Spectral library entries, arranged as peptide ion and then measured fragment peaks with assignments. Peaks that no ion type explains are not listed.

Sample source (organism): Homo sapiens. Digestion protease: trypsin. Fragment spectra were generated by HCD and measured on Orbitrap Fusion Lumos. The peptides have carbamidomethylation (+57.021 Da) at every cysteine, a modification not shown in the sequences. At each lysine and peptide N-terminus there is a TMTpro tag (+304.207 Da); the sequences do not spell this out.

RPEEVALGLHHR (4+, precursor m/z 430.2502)
110.072 50 imm(H)
158.093 17 y1-NH3
175.119 100 y1
225.122 19 y3^2+
305.215 23 cleaved tag
312.178 27 y2
408.731 21 b4^2+
449.237 26 y3
458.265 14 b5^2+
493.784 30 b6^2+
578.837 32 b8^2+
619.342 23 y5
Confidence: 0.99

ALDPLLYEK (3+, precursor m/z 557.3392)
136.076 30 imm(Y)
376.252 11 b1
451.320 57 y1
489.336 13 b2
562.352 10 y2-H2O
580.363 48 y2
604.363 100 b3
701.415 24 b4
743.426 40 y3
786.504 12 a5
814.499 53 b5
856.510 14 y4
927.583 12 b6
Confidence: 0.99